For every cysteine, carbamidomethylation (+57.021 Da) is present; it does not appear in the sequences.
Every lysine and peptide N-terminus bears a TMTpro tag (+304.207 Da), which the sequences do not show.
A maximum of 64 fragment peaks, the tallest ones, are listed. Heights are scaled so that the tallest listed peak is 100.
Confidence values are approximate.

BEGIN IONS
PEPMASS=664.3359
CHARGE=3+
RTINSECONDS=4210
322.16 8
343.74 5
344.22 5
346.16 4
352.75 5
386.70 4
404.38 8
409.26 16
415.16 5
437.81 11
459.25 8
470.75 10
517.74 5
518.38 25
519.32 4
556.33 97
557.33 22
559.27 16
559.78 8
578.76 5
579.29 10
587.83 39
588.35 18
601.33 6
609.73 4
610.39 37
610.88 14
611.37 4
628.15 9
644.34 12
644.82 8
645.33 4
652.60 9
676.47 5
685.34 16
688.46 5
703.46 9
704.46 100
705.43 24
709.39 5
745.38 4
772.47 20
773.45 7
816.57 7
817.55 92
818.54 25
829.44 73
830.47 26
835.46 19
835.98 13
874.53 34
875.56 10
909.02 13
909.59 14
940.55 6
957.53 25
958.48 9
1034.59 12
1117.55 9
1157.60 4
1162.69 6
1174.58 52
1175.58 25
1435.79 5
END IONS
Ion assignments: 322.16 -> y2, 352.75 -> b3++, 386.70 -> y6++, 404.38 -> b1, 409.26 -> b4++, 415.16 -> y7++, 437.81 -> b5++, 459.25 -> y3, 518.38 -> b2, 519.32 -> b2 13C, 556.33 -> y4, 557.33 -> y4 13C, 559.27 -> y9++, 578.76 -> y10-H2O++, 587.83 -> y10++, 601.33 -> b8-H2O++, 610.39 -> b8++, 644.34 -> y11++, 676.47 -> a3, 685.34 -> y5, 704.46 -> b3, 705.43 -> b3 13C, 709.39 -> b10-H2O++, 772.47 -> y6, 773.45 -> y6 13C, 817.55 -> b4, 818.54 -> b4 13C, 829.44 -> y7, 830.47 -> y7 13C, 835.46 -> b12++, 874.53 -> b5, 875.56 -> b5 13C, 909.02 -> b13++, 940.55 -> y8-NH3, 957.53 -> y8, 958.48 -> y8 13C, 1034.59 -> b6, 1117.55 -> y9, 1157.60 -> y10-NH3, 1162.69 -> b7, 1174.58 -> y10, 1175.58 -> y10 13C, 1435.79 -> b10
Best hit: VNWIGCQGSEPHFR
Assignment confidence: 99%
Also possible: none in contention
Modifications: only the fixed ones; Formula: C82[13C]7H132N24[15N]2O24S; Monoisotopic mass: 1989.9804 Da; Error: +2.7 ppm; Share of listed intensity explained: 85%; Backbone bonds with an ion: 13 of 13; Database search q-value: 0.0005; Measured neutral mass: 1989.986 Da; Residues whose order the peaks leave open: none

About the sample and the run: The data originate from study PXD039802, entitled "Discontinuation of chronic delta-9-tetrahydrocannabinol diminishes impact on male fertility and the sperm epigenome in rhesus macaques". The origin of the sample is Macaca mulatta. Sample conditions: run type: fraction series; material: seminal fluid; mixed conditions: pre-THC, moderate THC, heavy THC and post-discontinuation samples plus pooled reference. The peptides come from proteins digested with trypsin. Acquisition instrument: Orbitrap Fusion. Fragments were measured at unit resolution, so match them within 0.5 m/z.